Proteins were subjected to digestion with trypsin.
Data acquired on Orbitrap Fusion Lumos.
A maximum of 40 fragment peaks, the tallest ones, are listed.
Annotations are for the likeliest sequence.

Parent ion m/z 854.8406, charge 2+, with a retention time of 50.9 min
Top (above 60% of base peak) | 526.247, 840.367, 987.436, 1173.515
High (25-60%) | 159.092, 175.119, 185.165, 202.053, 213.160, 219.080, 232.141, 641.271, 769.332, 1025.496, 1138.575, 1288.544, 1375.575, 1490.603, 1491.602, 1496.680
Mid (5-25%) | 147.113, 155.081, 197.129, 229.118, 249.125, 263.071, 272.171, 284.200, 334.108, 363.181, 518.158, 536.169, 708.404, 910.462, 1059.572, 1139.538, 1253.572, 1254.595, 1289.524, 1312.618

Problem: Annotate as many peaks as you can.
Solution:
y1 +R: 175.119
y2 +G: 232.141
y3 +M: 363.181
y4 +Y: 526.247
y5 +N[Deamidated]: 641.271
y6 +Q: 769.332
y7 +A: 840.367
y8 +F: 987.436
y9 +W: 1173.515
y10 +D: 1288.544
y11 +S: 1375.575
y12 +D: 1490.603
b2 +AM[Oxidation]: 219.080
b3 +D: 334.108
b5 +SD: 536.169
b2-CH4SO: 155.081
b5-H2O: 518.158
int M[Oxidation]D: 263.071
Imm-W: 159.092
y12 iso1: 1491.602

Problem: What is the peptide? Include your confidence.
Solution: AM[Oxidation]DSDWFAQN[Deamidated]YMGR (99%)

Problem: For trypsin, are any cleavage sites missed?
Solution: Count: 0.

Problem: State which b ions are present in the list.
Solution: b2, b3 and b5.

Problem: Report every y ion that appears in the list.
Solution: y1, y2, y3, y4, y5, y6, y7, y8, y9, y10, y11 and y12.

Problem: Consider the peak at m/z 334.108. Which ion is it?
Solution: The peak at m/z 334.108 comes from b3, that is, the first 3 residues (AMD), charge 1+.